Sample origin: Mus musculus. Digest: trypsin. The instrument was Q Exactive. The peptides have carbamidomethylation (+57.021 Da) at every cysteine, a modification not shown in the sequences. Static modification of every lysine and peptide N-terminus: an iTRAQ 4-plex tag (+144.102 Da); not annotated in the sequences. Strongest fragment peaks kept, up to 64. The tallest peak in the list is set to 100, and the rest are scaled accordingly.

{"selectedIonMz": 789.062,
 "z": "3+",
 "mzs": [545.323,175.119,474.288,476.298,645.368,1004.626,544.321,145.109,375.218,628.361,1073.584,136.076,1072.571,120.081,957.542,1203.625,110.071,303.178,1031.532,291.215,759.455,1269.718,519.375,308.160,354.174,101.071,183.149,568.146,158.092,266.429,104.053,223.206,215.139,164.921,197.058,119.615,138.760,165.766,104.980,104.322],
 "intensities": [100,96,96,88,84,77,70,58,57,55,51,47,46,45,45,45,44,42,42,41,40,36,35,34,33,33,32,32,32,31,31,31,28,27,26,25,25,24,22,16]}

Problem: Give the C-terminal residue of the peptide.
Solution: Arginine [R].

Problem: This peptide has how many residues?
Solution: It has 19 residues.

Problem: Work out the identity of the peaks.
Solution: y_1 at 175.119; y_2 at 303.178; y_4 at 544.321; y_5 at 645.368; y_8 at 957.542; y_9 at 1072.571; y_10 at 1203.625; b_2 at 375.218; b_3 at 474.288; b_4 at 545.323; b_8 at 1031.532; y_1-NH3 at 158.092; b_5-H2O at 628.361; internal LT at 215.139; Imm-Q at 101.071; Imm-M at 104.053; tag ion at 145.109; y_9 13C at 1073.584

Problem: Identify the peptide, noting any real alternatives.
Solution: VMVATQQEMMDAQLTLQQR (99%)